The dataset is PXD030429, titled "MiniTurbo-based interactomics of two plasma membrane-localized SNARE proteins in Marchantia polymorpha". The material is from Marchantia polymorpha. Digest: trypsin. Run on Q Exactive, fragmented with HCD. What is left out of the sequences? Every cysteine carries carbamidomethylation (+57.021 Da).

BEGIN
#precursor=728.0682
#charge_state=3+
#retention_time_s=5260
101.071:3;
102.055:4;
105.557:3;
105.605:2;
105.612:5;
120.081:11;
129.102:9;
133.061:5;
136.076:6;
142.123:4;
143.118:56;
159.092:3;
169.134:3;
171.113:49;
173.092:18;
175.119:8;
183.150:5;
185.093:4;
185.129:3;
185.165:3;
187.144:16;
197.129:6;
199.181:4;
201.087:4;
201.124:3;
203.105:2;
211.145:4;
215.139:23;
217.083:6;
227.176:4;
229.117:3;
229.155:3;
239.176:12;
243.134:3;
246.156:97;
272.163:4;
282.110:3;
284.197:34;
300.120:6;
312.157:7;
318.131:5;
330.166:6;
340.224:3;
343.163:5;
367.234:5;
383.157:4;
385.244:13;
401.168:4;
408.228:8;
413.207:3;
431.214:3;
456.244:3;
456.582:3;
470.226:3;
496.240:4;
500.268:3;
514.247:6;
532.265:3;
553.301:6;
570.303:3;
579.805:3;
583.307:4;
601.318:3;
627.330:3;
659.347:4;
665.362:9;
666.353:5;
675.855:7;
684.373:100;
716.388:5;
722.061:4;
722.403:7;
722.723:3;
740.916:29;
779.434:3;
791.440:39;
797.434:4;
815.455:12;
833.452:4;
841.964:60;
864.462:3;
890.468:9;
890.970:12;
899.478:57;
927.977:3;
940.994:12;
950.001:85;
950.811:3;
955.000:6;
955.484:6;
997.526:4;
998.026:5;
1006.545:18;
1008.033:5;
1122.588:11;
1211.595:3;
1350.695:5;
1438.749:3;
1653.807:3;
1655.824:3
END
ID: GLLTDTTLPLLNDNALRDAR
Estimated confidence: 99%
Competing matches: none
Formula: C93H160N28O32 | Precursor error: +3.4 ppm | Explained intensity: 79% | Bonds covered: 10 of 19 | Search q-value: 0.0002 | Source protein: SAM domain-containing protein (AXG93_223s1130, A0A176W5G7) | Position in protein: 211-230 | Neutral mass: 2181.183 Da
Identified fragments: 143.12 is a2, 171.11 is b2, 175.12 is y1, 183.15 is internal LP-CO, 185.09 is internal TT-H2O, 185.13 is internal AL, 187.14 is internal LT-CO, 197.13 is internal LT-H2O, 199.18 is internal LL-CO, 203.11 is internal TT, 211.15 is internal LP, 215.14 is internal LT, 217.08 is internal TD, 227.18 is internal LL, 246.16 is y2, 284.20 is b3, 300.12 is internal TDT-H2O, 312.16 is internal LTD-H2O, 318.13 is internal TDT, 330.17 is internal LTD, 343.16 is internal LND, 367.23 is b4-H2O, 385.24 is b4, 408.23 is y7++, 431.21 is internal LTDT, 456.24 is internal LLND, 500.27 is b5, 514.25 is y9-NH3++, 553.30 is internal PLLND, 570.30 is y10-H2O++, 583.31 is b6-H2O, 601.32 is b6, 627.33 is y11-NH3++, 675.86 is y12-NH3++, 684.37 is y12++, 722.06 is p-H2O+++, 740.92 is y13++, 791.44 is y14++, 797.43 is b8-H2O, 815.46 is b8, 833.45 is y15-NH3++, 841.96 is y15++, 890.47 is y16-H2O++, 890.97 is y16-NH3++, 899.48 is y16++, 940.99 is y17-H2O++, 950.00 is y17++, 998.03 is y18-NH3++, 1006.55 is y18++